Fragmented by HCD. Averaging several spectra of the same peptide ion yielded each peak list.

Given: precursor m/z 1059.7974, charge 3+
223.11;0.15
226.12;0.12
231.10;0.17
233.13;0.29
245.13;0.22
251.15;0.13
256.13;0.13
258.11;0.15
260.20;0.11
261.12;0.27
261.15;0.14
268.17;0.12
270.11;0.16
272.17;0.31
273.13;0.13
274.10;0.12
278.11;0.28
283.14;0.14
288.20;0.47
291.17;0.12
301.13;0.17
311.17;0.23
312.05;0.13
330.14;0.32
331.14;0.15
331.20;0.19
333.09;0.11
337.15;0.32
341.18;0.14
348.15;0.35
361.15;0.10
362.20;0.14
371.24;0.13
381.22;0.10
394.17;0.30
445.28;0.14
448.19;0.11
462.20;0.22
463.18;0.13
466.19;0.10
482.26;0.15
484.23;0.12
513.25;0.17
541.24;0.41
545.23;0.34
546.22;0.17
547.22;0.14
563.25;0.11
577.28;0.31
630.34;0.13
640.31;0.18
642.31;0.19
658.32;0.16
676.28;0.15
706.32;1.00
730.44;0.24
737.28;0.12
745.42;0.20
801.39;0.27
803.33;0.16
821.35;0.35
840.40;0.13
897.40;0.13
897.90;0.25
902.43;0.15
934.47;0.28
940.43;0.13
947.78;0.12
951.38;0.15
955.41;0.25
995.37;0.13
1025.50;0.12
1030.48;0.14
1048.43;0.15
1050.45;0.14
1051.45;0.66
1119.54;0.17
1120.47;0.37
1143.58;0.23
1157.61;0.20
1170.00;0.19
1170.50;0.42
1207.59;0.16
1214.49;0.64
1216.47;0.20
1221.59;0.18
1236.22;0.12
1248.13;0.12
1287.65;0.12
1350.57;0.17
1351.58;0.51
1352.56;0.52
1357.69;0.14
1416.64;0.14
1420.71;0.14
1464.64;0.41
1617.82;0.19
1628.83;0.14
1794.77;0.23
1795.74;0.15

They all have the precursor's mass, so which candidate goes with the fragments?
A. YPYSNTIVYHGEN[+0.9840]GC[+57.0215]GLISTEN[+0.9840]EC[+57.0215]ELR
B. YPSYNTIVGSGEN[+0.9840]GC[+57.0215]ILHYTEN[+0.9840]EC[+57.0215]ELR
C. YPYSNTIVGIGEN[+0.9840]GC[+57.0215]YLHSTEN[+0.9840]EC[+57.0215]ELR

Option B. b and y ions matched to peaks: 8 for A, 17 for B and 8 for C.

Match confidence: almost certain
What each peak is: 233.13 = a2, 261.12 = b2, 274.10 = int. SGE, 288.20 = y2, 330.14 = b3-H2O, 331.14 = int. GC[+57.0215]I, 333.09 = int. N[+0.9840]GC[+57.0215], 348.15 = b3, 462.20 = int. PSYN, 466.19 = int. SYNT, 563.25 = int. PSYNT, 577.28 = y4, 676.28 = y10 2+, 706.32 = y5, 803.33 = y6-H2O, 821.35 = y6, 897.90 = y14 2+, 955.41 = y15 2+, 1048.43 = y17 2+, 1051.45 = y8, 1120.47 = y19 2+, 1170.00 = y20 2+, 1170.50 = b21-NH3 2+, 1214.49 = y9, 1351.58 = y10, 1352.56 = y10 isotope, 1464.64 = y11, 1794.77 = y14